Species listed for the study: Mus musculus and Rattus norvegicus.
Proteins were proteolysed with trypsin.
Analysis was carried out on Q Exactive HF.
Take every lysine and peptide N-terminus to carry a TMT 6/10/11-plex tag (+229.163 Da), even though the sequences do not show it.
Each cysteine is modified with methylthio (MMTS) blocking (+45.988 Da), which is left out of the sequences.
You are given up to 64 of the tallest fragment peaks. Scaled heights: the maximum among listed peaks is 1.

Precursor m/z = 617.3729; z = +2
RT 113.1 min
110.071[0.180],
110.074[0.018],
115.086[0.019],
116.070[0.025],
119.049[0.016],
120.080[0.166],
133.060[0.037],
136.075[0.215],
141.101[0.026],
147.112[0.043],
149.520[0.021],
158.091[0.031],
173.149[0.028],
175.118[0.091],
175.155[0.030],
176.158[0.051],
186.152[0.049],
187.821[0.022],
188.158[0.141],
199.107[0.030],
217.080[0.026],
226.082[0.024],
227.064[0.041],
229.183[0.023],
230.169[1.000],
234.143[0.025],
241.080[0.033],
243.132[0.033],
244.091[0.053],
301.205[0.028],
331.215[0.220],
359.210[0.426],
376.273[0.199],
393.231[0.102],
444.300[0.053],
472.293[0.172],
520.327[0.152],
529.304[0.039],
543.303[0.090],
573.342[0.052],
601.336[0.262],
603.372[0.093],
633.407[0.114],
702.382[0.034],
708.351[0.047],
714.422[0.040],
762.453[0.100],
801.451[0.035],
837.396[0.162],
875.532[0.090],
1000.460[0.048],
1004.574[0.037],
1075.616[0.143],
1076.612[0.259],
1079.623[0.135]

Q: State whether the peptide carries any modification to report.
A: No, none.

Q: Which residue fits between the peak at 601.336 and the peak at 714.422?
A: The gap is 113.086, which matches leucine or isoleucine (L/I), residue mass 113.084.

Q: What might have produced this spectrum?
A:
* ELEISGK (confident)

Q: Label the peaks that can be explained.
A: 230.169 whole tag, 331.215 a1, 359.210 b1, 376.273 y1, 444.300 a2, 472.293 b2, 520.327 y3, 573.342 a3, 601.336 b3, 633.407 y4, 714.422 b4, 762.453 y5, 801.451 b5, 875.532 y6

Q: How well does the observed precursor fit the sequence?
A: Calculation gives m/z 617.3764, hence an error of -5.6 ppm.

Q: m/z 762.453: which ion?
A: The peak at m/z 762.453 is y5: the last 5 residues (EISGK), charge 1+.

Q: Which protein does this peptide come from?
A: CCR4-NOT transcription complex subunit 6 (Cnot6, Q8K3P5, Mus musculus), residues 33 to 39; the same sequence is also encoded elsewhere (other genes: 5).